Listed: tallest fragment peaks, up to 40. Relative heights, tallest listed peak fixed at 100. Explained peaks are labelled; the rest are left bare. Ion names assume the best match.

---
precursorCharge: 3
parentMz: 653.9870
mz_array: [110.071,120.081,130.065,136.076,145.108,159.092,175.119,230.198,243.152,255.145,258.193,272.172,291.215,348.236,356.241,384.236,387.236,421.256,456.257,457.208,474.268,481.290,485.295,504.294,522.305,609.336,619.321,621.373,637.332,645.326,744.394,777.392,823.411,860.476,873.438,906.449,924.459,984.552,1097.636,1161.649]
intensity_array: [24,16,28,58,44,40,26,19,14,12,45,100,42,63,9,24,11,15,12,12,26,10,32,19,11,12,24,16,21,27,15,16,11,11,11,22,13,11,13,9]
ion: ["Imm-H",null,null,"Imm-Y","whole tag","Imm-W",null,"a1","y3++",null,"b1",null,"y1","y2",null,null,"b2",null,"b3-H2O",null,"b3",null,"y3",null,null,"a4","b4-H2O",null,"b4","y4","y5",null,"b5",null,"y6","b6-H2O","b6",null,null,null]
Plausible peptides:
#1 (+144.10)-IESYWTYEVC(+57.02)HGK(+144.10) | near certain, 99%
Calculated monoisotopic mass: 1958.9440 Da; Intensity explained: 62%; From protein: Endoplasmic reticulum lectin 1 (Erlec1, Q8VEH8); Position in protein: 117-129

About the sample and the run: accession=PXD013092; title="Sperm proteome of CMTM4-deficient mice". Taxonomy: Mus musculus. enzyme=trypsin. Instrument = Q Exactive.